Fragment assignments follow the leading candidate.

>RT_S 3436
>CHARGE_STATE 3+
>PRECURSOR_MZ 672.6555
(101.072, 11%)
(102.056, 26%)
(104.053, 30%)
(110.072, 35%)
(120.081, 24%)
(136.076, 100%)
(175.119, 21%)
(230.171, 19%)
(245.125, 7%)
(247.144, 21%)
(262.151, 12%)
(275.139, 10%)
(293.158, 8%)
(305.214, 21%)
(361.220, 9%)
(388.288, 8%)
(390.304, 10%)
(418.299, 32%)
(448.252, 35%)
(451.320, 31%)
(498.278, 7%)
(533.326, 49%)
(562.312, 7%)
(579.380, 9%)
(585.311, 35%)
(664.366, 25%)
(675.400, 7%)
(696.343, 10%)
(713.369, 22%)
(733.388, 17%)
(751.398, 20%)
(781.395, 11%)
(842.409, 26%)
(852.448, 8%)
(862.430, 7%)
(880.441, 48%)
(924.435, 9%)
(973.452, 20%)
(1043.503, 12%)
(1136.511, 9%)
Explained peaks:
- 136.076: immonium Y
- 533.326: b2+
- 880.441: b5+
- 448.252: y4+
- 110.072: immonium H
- 585.311: y5+
- 418.299: b1+
- 104.053: immonium M
- 102.056: immonium E
- 842.409: y7+
- 664.366: b3+
- 713.369: y6+
- 175.119: y1+
- 305.214: whole tag
- 751.398: b4+
- 973.452: y8+
- 733.388: b4-H2O+
- 1043.503: b6+
- 262.151: y2+
- 101.072: immonium Q
- 390.304: a1+
- 696.343: y6-NH3+
- 361.220: y3+
- 1136.511: y9+
- 852.448: a5+
- 293.158: y5++
- 245.125: y2-NH3+
- 862.430: b5-H2O+
Matches:
1) (tmtpro)-IDMSEYMEQHSVSR: 0.99
Formula: C78[13C]7H135N21[15N]2O29S2
Share of listed intensity explained: 80%

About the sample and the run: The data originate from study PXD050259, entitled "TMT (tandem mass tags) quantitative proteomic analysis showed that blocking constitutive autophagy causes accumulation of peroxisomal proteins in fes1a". The sample analysed here came from Arabidopsis thaliana. Sample conditions: material: seedlings; medium: MS solid medium. The peptides result from digestion with trypsin. Mass spectrometer Q Exactive HF, fragmentation HCD.